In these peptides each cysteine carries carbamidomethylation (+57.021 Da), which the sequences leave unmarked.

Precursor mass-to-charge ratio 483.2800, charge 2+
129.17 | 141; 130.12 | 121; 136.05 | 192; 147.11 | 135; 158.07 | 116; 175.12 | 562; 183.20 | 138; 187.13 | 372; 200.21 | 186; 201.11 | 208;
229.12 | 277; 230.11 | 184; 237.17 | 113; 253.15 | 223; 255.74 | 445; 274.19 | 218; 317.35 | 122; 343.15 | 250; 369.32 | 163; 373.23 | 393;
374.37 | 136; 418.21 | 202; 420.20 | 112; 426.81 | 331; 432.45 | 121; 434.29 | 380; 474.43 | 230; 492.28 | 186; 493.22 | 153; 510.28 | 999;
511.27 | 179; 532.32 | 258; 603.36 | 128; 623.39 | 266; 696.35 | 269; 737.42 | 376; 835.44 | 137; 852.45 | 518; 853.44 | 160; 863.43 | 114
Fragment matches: y1 +R 175.12; y2 +V 274.19; y3 +V 373.23; y4 +H 510.28; y4^2 255.74; y5 +I 623.39; y6 +N 737.42; y6^2 369.32; y7 +D 852.45; y7^2 426.81; b2 +ID 229.12; b3 +N 343.15; y1-NH3 158.07; y4-H2O 492.28; y7-NH3 835.44; a2 201.11; prec-H2O^2 474.43; y3+i 374.37; y4+i 511.27; y7+i 853.44
Peptide call: IDNIHVVR (99%)
Modified residues: none
Error: +0.0 ppm
Backbone bonds with an ion: 7 of 7
Protein match: Cyclic pyranopterin monophosphate synthase (moaC, A0R448)
Protein positions: 136-143

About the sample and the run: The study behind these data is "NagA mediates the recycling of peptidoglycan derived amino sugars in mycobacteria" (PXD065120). Species sampled: Mycolicibacterium smegmatis. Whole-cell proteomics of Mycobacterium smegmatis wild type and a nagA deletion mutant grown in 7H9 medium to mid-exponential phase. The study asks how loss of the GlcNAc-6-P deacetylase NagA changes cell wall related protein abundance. Sample conditions: material: whole cells; medium: Middlebrook 7H9; time: mid-exponential phase (OD600 0.8); genotype: nagA deletion mutant. The digestion used trypsin. Which instrument? Orbitrap Fusion. Expect fragment mass errors of up to 0.5 m/z.